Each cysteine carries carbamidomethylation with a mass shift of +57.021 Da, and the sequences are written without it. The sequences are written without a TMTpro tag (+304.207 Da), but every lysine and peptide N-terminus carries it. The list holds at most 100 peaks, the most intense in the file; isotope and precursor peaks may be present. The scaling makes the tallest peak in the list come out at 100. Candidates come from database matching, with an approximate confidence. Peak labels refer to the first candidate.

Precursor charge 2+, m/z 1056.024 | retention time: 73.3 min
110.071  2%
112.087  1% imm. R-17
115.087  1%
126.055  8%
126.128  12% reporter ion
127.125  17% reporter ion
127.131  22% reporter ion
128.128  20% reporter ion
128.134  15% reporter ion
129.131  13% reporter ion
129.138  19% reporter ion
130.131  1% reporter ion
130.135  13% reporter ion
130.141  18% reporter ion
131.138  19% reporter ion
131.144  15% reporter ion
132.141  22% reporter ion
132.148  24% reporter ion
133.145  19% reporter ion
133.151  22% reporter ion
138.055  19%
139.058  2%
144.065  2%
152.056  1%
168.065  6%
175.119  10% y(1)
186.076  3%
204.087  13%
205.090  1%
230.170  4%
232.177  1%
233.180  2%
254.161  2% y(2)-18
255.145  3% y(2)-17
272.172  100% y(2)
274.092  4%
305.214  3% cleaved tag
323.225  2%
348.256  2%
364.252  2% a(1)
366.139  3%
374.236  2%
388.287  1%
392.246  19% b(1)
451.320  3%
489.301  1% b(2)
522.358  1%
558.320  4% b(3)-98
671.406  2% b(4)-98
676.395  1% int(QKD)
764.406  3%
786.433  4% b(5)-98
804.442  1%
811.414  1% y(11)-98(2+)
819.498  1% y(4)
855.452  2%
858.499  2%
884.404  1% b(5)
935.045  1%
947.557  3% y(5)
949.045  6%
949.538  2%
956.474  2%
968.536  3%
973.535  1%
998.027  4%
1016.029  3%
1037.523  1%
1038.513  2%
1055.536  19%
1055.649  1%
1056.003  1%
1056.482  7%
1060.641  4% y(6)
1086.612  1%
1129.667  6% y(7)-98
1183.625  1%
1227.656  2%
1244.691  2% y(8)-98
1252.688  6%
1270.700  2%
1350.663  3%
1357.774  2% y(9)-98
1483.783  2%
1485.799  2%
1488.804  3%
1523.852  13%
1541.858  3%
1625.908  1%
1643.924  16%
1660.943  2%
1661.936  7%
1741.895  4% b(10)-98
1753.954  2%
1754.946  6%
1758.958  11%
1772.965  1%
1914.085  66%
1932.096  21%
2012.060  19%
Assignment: SPS[+79.9663]IDS[+79.9663]IQKDPR (favoured); alternatively S[+79.9663]PSIDS[+79.9663]IQKDPR (outside chance)
Observed mass: 2110.033 Da

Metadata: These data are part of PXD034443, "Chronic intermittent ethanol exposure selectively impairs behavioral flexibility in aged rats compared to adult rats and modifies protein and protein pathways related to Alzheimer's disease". The biological source of the sample is Rattus norvegicus. Protease: trypsin. Acquired on Q Exactive HF.